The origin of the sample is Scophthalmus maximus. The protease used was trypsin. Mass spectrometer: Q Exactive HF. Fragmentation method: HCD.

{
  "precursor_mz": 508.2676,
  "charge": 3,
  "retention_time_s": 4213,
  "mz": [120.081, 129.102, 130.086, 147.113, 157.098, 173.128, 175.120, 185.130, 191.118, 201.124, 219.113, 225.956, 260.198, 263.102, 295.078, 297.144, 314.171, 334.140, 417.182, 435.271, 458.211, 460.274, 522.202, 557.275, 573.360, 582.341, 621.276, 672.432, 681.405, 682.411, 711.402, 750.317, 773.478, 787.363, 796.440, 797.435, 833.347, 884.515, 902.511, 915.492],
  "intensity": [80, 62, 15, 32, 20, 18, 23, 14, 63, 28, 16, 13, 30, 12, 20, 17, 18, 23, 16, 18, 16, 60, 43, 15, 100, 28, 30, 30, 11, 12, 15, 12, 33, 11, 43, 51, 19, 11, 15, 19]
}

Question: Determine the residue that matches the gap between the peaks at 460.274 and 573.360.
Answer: The distance between the peaks is 113.086, which fits the residue mass of leucine or isoleucine (L/I), 113.084.

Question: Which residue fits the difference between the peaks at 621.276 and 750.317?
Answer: They sit 129.041 apart, and that matches glutamate (E) (residue mass 129.043).

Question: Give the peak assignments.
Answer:
mz,ion
147.11,y1
260.20,y2
460.27,y4
573.36,y5
672.43,y6
773.48,y7
902.51,y8
157.10,b2
522.20,b5
621.28,b6
750.32,b7
130.09,y1-NH3
884.52,y8-H2O
458.21,b5-CH4SO
557.28,b6-CH4SO
787.36,b8-CH4SO
833.35,b8-H2O
129.10,a2
173.13,int(TV-CO)
185.13,int(IA)
201.12,int(TV)
295.08,int(M(ox)M(ox))
314.17,int(IAE)

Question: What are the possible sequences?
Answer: GVM(ox)M(ox)AVETVIAELK
Estimated confidence: confident, 99%
Lower-ranked matches: none in contention

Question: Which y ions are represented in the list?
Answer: y1, y2, y4, y5, y6, y7 and y8.

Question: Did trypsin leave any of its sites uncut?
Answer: No missed sites.

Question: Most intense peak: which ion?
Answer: The peak at m/z 573.360 is the ion y5, which here means the last 5 residues (IAELK), charge 1+.

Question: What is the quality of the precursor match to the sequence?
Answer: Calc. m/z 508.2667, error +1.8 ppm.